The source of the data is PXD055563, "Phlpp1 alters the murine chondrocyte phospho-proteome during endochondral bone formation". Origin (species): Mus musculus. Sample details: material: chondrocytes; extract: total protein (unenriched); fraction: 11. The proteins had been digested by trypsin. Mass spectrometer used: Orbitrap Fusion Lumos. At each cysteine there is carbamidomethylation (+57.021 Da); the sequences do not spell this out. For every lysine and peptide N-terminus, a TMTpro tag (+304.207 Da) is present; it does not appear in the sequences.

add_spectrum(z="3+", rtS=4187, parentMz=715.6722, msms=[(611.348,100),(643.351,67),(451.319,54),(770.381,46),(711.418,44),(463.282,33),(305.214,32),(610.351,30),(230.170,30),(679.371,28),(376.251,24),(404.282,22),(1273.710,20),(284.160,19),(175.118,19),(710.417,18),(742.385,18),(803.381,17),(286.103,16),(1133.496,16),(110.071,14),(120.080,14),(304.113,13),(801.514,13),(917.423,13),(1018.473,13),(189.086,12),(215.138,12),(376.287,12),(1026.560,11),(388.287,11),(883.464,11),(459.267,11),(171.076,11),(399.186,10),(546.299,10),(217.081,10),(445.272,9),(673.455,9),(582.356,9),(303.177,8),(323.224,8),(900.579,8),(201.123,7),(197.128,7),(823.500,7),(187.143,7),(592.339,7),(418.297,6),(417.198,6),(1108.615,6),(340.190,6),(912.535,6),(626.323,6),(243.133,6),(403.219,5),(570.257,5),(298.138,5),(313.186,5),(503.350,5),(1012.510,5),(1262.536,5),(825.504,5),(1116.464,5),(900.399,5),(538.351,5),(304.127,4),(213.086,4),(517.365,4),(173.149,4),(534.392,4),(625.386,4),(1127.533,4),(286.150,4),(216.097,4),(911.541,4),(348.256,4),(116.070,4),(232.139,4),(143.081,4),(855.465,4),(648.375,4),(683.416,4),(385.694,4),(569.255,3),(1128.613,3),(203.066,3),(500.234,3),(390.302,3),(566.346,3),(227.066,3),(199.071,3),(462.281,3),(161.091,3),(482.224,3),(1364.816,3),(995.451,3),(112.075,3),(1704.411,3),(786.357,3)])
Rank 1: ASFCLEDTNCPSGVQR
Match probability: 99%
Modifications: only the fixed ones
Calculated monoisotopic mass: 2143.9951 Da
Precursor mass error: -0.2 ppm
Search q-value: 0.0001
From protein: Lysyl oxidase homolog 4 (Loxl4, Q924C6)
Location: 640-655
Measured neutral mass: 2143.995 Da
Residues the ladder does not order: G13-V14
Assigned peaks: y1 (175.118), y2 (303.177), y4 (459.267), y5 (546.299), y6 (643.351), y7 (803.381), y8 (917.423), y9 (1018.473), y10 (1133.496), y11 (1262.536), b1 (376.251), b2 (463.282), b3 (610.351), b4 (770.381), b5 (883.464), b6 (1012.510), b7 (1127.533), y2-NH3 (286.150), y6-NH3 (626.323), y7-NH3 (786.357), y8-NH3 (900.399), y10-NH3 (1116.464), b2-H2O (445.272), b3-H2O (592.339), a1 (348.256), a3 (582.356), a4 (742.385), a5 (855.465), immonium F (120.080), tag ion (305.214)